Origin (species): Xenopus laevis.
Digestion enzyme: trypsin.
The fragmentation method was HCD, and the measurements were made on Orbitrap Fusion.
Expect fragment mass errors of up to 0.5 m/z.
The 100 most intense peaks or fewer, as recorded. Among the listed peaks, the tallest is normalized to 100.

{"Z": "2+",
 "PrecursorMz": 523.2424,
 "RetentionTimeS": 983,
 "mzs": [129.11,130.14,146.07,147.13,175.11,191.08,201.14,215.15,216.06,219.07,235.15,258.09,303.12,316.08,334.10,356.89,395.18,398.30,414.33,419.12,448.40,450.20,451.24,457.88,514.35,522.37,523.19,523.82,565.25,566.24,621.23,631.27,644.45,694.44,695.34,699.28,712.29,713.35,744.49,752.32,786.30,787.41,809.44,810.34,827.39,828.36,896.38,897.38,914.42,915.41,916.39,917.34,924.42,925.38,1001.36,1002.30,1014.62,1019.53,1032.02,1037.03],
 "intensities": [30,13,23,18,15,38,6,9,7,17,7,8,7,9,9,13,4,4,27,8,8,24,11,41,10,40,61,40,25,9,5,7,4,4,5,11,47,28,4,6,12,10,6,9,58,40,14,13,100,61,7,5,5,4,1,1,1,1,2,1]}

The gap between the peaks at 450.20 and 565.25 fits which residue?
Gap: 115.05 | Match: aspartate (D) | Residue mass: 115.03

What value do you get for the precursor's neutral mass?
Taking the proton mass 1.00728 off the m/z and then multiplying by 2 gives 1044.470 Da.

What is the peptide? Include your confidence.
MSDFDRFK
How sure: almost certain, 99%

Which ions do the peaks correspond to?
  914.42 y7
  915.41 y7 M+1
  827.39 y6
  712.29 y5
  457.88 y7^2+
  828.36 y6 M+1
  191.08 a2
  129.11 y1-H2O
  713.35 y5 M+1
  414.33 y6^2+
  565.25 y4
  450.20 y3
  147.13 y1
  219.07 b2
  896.38 y7-H2O
  356.89 y5^2+
  514.35 p-H2O^2+
  316.08 b3-H2O
  566.24 y4 M+1
  810.34 y6-NH3
  334.10 b3
  201.14 b2-H2O
  752.32 b6
  809.44 y6-H2O
  695.34 y5-NH3
  694.44 y5-H2O

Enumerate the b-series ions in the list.
b2, b3 and b6.

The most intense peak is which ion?
m/z 914.42 is labelled y7, which refers to the last 7 residues (SDFDRFK), charge 1+.

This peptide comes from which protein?
Large ribosomal subunit protein eL14 (LOC121394610, A0A1L8FWH1), residues 104 to 111; number of other genes with the same peptide: 1.